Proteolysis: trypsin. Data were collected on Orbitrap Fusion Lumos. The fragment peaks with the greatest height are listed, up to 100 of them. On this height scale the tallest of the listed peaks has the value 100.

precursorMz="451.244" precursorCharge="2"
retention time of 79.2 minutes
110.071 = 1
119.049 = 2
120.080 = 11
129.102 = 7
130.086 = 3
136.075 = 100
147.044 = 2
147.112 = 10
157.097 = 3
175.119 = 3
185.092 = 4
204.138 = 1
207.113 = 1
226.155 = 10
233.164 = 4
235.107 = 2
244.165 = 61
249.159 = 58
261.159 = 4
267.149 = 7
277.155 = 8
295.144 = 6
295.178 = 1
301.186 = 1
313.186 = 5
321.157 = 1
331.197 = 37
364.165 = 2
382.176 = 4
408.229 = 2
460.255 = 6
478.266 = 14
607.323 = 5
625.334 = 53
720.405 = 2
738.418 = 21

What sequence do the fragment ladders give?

Since the precursor at m/z 451.244 has charge 2+, its neutral mass is 900.473 Da.

y series from the C-terminal end, starting value H2O + H+ (19.018):
y1 147.112: +128.094 = K
y2 244.165: +97.053 = P
y3 331.197: +87.032 = S
y4 478.266: +147.069 = F
y5 625.334: +147.068 = F
y6 738.418: +113.084 = L/I
Whole peptide (MH+) minus the last y ion: 163.06 = Y

YLFFSPK, calculated mass 900.475 Da, is the peptide that was matched. The mass differences alone cannot distinguish L from I.

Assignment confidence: confident, 99%
Peak assignments: 147.112 = y1 +K, 244.165 = y2 +P, 331.197 = y3 +S, 478.266 = y4 +F, 625.334 = y5 +F, 738.418 = y6 +L, 277.155 = b2 +YL, 129.102 = y1-H2O, 130.086 = y1-NH3, 226.155 = y2-H2O, 313.186 = y3-H2O, 460.255 = y4-H2O, 607.323 = y5-H2O, 720.405 = y6-H2O, 249.159 = a2, 157.097 = int SP-CO, 185.092 = int SP, 207.113 = int FS-CO, 233.164 = int LF-CO, 235.107 = int FS, 261.159 = int LF, 267.149 = int FF-CO, 295.144 = int FF, 364.165 = int FFS-H2O, 382.176 = int FFS, 408.229 = int LFF, 120.080 = Imm-F, 136.075 = Imm-Y